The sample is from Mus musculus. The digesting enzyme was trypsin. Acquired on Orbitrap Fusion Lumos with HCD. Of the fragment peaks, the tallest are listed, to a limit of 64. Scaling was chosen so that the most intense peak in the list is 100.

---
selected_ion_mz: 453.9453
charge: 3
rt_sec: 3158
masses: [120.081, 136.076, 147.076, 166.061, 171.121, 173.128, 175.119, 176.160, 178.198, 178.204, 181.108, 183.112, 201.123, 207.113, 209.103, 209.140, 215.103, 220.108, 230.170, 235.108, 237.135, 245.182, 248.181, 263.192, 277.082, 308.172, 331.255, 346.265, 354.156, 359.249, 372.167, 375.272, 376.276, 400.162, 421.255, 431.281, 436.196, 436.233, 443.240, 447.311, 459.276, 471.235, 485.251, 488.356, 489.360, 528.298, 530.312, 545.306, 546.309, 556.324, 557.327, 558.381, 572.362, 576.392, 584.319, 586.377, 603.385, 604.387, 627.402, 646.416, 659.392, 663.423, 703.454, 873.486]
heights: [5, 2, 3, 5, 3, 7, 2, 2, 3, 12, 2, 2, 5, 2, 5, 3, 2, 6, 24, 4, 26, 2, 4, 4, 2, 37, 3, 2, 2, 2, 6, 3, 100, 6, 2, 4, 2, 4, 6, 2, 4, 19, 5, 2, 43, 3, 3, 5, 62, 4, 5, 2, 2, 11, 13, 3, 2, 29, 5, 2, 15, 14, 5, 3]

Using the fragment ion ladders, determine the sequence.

The precursor ion (m/z 453.9453, charge 3+) has a neutral mass of 1358.814 Da.

y series from the C-terminal end, starting value H2O + H+ (19.018):
y1 376.276: +357.258 = K(+229.16)
y2 489.360: +113.084 = L/I
y3 576.392: +87.032 = S
y4 663.423: +87.031 = S
Step from the final y ion to the whole peptide (MH+): 696.40 = a stretch that the mass alone does not identify

The b series goes from the N-terminus, and its starting value is a proton (1.007):
b2 237.135: +236.128 = a mass that would fit H + V
b3 308.172: +71.037 = A
b4 471.235: +163.063 = Y
b5 584.319: +113.084 = L/I

Between the cleavages of b 584.319 and y 663.423, by the precursor mass: 113.09 = L/I

Partial sequence: [236.128]AYLLSSLK[+229.1629]. I and L are not distinguished.

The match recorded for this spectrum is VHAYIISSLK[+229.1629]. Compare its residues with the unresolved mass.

236.128: VH, 236.127 by calculation
Its calculated mass is 1358.812 Da, and the precursor gives 1358.814.

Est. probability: 0.99
Peak assignments:
mz,ion
376.276,y1
489.360,y2
308.172,b3
237.135,b2
230.170,cleaved tag
471.235,b4
663.423,y4
584.319,b5
576.392,y3
173.128,int. IS-28
443.240,a4
372.167,int. HAY
201.123,int. IS
485.251,int. HAYI
209.103,int. HA
235.108,int. AY
436.233,b8^2
556.324,a5
209.140,a2
136.076,imm Y
245.182,y2^2
183.112,int. IS-18
181.108,int. HA-28
359.249,y1-17
207.113,int. AY-28
558.381,y3-18